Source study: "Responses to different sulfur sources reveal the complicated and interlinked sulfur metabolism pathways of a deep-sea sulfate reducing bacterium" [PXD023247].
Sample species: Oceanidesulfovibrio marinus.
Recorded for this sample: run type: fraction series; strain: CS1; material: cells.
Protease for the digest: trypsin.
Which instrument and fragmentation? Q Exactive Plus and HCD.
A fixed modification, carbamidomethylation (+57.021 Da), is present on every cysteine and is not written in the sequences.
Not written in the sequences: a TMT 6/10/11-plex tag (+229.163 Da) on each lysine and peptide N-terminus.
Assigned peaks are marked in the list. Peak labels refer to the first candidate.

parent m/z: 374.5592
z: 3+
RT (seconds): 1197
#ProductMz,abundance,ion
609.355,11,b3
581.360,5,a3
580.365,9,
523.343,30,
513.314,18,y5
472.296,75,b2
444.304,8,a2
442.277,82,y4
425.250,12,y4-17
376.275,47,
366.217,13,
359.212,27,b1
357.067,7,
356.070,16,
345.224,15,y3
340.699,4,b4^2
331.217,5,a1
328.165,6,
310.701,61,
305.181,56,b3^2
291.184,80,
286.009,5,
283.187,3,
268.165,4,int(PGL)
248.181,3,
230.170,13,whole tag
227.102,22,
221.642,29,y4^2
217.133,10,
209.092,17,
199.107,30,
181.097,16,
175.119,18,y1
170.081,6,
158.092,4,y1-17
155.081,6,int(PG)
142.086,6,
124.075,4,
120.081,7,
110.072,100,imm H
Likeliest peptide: ELHAPGLR 0.99
Molecular formula: C47[13C]4H85N14[15N]O13
Monoisotopic mass: 1120.6556 Da
Share of listed intensity explained: 55%